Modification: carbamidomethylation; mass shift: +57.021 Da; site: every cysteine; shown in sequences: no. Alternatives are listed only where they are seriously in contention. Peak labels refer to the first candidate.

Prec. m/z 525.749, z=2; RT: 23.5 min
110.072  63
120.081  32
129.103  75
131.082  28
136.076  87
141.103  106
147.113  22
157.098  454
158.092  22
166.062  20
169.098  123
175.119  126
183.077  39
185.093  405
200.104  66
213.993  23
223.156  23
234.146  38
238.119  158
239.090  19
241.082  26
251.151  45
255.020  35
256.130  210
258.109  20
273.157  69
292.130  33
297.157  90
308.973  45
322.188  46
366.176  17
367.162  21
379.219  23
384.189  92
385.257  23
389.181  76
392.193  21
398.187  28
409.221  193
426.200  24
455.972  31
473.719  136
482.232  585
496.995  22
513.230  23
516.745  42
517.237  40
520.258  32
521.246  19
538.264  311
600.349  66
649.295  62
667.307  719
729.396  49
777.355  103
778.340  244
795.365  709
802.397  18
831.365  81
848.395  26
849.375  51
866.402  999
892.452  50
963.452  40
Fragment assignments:
y1 +R: 175.119
y2 +F: 322.188
y3 +S: 409.221
y4 +E: 538.264
y5 +E: 667.307
y6 +Q: 795.365
y6++: 398.187
y7 +A: 866.402
y8 +P: 963.452
y8++: 482.232
b2 +SP: 185.093
b3 +A: 256.130
b4 +Q: 384.189
b5 +E: 513.230
y1-NH3: 158.092
y3-NH3: 392.193
y4-H2O: 520.258
y5-H2O: 649.295
y6-H2O: 777.355
y6-NH3: 778.340
y6-H2O++: 389.181
y7-H2O: 848.395
y7-NH3: 849.375
y8-NH3++: 473.719
b3-H2O: 238.119
b4-H2O: 366.176
b4-NH3: 367.162
a2: 157.098
precursor-H2O++: 516.745
precursor-NH3++: 517.237
internal PA-CO: 141.103
internal PA: 169.098
internal AQ: 200.104
internal QE: 258.109
internal PAQ: 297.157
internal PAQE: 426.200
imm F: 120.081
Candidate: SPAQEESFR
How sure: very high, 99%
Mods: none
Formula: C44H67N13O17
Cleavages seen: 8 of 8
Neutral mass: 1049.483 Da
Order not fixed by the main ion series: none

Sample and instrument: The sample material stems from Homo sapiens. Fragmented using HCD.